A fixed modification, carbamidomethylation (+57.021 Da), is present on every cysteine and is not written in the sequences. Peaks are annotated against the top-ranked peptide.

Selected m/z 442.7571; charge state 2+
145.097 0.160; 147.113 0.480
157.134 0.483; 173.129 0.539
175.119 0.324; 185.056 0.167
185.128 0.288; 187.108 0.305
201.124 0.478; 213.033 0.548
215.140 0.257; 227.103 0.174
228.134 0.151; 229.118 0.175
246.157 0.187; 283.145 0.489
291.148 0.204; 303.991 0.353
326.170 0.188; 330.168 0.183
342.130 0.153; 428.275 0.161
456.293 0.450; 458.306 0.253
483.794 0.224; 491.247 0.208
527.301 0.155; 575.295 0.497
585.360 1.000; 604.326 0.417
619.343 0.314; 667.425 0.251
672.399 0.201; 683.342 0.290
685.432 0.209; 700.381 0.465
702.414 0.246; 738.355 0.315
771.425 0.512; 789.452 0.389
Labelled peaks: 147.113 is y1+ +K, 585.360 is y5+, 700.381 is y6+ +D, 771.425 is y7+ +A, 185.128 is b2+ +LA, 157.134 is a2+, 326.170 is PEV internal, 342.130 is DPE internal
Call: LADPEVLK
Certainty: 98%
Runners-up: none close
Modified residues: none
Chemical formula: C40H69N9O13
Calculated mass: 883.5015 Da
Error: -2.1 ppm
Intensity explained: 28%
Source protein: CCR4-NOT transcription complex subunit 4 (CNOT4, A0A3Q1N546)
Position in protein: 120-127
Measured neutral mass: 883.500 Da

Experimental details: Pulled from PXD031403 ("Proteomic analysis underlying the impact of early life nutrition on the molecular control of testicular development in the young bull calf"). The sample analysed here came from Bos taurus. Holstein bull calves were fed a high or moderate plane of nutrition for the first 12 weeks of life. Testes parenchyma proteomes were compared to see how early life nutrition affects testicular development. Recorded for this sample: material: testes parenchyma. Proteolysis was carried out with trypsin. Fragmentation: HCD; instrument: Q Exactive.